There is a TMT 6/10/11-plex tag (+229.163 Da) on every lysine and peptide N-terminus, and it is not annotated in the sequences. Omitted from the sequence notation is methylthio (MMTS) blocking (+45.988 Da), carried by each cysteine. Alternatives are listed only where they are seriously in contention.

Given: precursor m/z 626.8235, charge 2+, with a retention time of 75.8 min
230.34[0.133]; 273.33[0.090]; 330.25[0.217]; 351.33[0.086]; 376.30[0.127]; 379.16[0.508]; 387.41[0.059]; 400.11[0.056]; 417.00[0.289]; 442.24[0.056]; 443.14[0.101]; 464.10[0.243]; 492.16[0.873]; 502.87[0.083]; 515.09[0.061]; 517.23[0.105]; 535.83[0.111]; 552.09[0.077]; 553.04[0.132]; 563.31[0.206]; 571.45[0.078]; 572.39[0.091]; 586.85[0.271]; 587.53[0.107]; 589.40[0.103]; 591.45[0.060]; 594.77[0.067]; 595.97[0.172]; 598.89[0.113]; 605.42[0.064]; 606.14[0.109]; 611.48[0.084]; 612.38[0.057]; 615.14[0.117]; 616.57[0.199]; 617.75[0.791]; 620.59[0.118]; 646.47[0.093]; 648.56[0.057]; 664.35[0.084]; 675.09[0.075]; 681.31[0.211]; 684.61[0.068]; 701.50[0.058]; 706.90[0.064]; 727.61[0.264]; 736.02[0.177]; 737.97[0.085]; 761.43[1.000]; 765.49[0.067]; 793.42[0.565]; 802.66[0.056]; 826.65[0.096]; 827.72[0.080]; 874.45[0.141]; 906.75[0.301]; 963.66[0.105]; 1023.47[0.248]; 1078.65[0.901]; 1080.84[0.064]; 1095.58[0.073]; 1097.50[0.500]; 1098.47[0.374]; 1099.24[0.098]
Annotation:
  330.25 y3-17
  351.33 a1
  379.16 b1
  442.24 y4-18
  492.16 b2
  571.45 b3-18
  589.40 b3
  617.75 precursor-18^2+
  664.35 y6
  761.43 y7
  765.49 a5
  793.42 b5
  874.45 y8
  963.66 b7
  1078.65 b8
Match: CLPGFLGDR (prob. 99%)
Source protein: Prolow-density lipoprotein receptor-related protein 1 (LRP1, Q07954)
Stretches of unproven order: G4-F5, L6-G7

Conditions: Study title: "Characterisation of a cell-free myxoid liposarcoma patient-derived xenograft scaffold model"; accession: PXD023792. Source species: Homo sapiens. Sample details: material: decellularised tumour scaffold; clinical group: myxoid liposarcoma. Enzymatic digestion was performed using trypsin. Mass spectrometer: Orbitrap Fusion. Fragmentation method: CID. Expect fragment mass errors of up to 0.5 m/z.